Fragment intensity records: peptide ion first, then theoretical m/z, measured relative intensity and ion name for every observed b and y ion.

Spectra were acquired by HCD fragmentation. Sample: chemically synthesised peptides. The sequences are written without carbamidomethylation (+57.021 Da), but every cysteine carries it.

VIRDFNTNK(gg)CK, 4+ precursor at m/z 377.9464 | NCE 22
- 147.113=24 [y1+]
- 213.160=14 [b2+]
- 242.648=8 [b4++]
- 275.144=8 [y3++]
- 307.143=100 [y2+]
- 332.166=10 [y4++]
- 373.203=21 [b6++]
- 382.690=43 [y5++]
- 423.727=23 [b7++]
- 432.875=40 [y9+++]
- 439.711=13 [y6++]
- 470.570=86 [y10+++]
- 484.288=27 [b4+]
- 549.281=72 [y3+]
- 631.356=21 [b5+]
- 663.324=41 [y4+]
- 745.399=25 [b6+]
- 764.372=16 [y5+]

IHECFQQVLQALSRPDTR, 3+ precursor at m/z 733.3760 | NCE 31
- 175.119=8 [y1+]
- 251.150=54 [b2+]
- 276.167=94 [y2+]
- 380.193=19 [b3+]
- 458.254=1 [y8++]
- 488.246=4 [y4+]
- 521.742=2 [b8++]
- 540.224=4 [b4+]
- 578.825=3 [y10++]
- 628.359=4 [y11++]
- 687.292=2 [b5+]
- 692.389=6 [y12++]
- 731.379=1 [y6+]
- 756.418=11 [y13++]
- 815.350=2 [b6+]
- 829.952=14 [y14++]
- 904.467=1 [b15++]
- 909.968=40 [y15++]
- 943.409=2 [b7+]
- 961.981=18 [b16++]
- 974.489=100 [y16++]
- 1042.477=3 [b8+]
- 1043.018=3 [y17++]
- 1155.562=1 [b9+]
- 1156.643=1 [y10+]

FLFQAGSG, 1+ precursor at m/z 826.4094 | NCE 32
- 163.071=4 [y2+]
- 220.093=5 [y3+]
- 261.160=100 [b2+]
- 291.130=6 [y4+]
- 408.228=21 [b3+]
- 419.188=13 [y5+]
- 536.287=14 [b4+]
- 566.257=6 [y6+]
- 607.324=14 [b5+]
- 664.345=2 [b6+]

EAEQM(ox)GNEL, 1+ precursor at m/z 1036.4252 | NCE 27
- 458.188=27 [b4+]
- 579.244=100 [y5+]
- 605.224=83 [b5+]
- 662.245=19 [b6+]
- 707.303=59 [y6+]
- 776.288=32 [b7+]
- 836.345=27 [y7+]
- 905.331=95 [b8+]

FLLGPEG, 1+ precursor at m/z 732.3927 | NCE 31
- 205.082=7 [y2+]
- 261.160=38 [b2+]
- 302.135=100 [y3+]
- 359.156=58 [y4+]
- 374.244=5 [b3+]
- 431.265=5 [b4+]
- 472.240=23 [y5+]

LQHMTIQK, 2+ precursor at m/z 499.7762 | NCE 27
- 147.113=17 [y1+]
- 242.150=34 [b2+]
- 275.171=7 [y2+]
- 379.209=100 [b3+]
- 388.255=4 [y3+]
- 426.723=2 [b7++]
- 443.234=11 [y7++]
- 489.303=15 [y4+]
- 510.249=5 [b4+]
- 611.297=14 [b5+]
- 620.344=24 [y5+]
- 724.381=8 [b6+]
- 757.403=83 [y6+]
- 852.440=8 [b7+]
- 885.461=2 [y7+]